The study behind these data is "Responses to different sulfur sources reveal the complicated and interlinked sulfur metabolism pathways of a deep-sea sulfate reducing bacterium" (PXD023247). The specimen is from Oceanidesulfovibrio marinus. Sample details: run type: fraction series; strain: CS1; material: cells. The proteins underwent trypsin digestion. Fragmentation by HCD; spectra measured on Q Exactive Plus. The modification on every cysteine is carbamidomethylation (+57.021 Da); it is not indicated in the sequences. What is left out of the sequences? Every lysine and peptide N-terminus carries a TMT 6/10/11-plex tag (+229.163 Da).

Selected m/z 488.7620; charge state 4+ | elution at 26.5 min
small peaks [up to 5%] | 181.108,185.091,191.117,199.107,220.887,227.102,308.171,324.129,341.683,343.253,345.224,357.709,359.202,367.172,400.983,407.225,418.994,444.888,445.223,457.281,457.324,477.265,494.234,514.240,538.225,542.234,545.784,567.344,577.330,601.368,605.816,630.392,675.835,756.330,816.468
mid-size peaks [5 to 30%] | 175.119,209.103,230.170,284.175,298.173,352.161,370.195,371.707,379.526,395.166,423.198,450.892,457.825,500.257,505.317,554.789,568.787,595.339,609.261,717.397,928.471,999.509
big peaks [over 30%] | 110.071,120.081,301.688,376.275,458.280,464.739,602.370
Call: IDHFADAHVDPEK
Confidence: 99%
Mods: only the fixed ones
Calculated mass: 1951.0205 Da
Error: -0.8 ppm
Backbone bonds with an ion: 12 of 12
Precursor neutral mass: 1951.019 Da
Order taken from the database: none
Marked peaks:
Imm-H: 110.07
Imm-F: 120.08
int AH-CO: 181.11
int PE-CO: 199.11
int AH: 209.10
int PE: 227.10
whole tag: 230.17
b3(2+): 298.17
y3(2+): 301.69
int AHV: 308.17
int DAH: 324.13
b1: 343.25
int HVD: 352.16
y4(2+): 359.20
b4(2+): 371.71
y1: 376.28
b8(3+): 379.53
int ADAH: 395.17
b5(2+): 407.23
int DAHV: 423.20
b10(3+): 450.89
b2: 458.28
b6(2+): 464.74
y6(2+): 477.27
b7(2+): 500.26
y2: 505.32
a3: 567.34
b8(2+): 568.79
b3-H2O: 577.33
b3: 595.34
y3: 602.37
y9(2+): 605.82
b10(2+): 675.84
y4: 717.40
y5: 816.47
b6: 928.47
b7: 999.51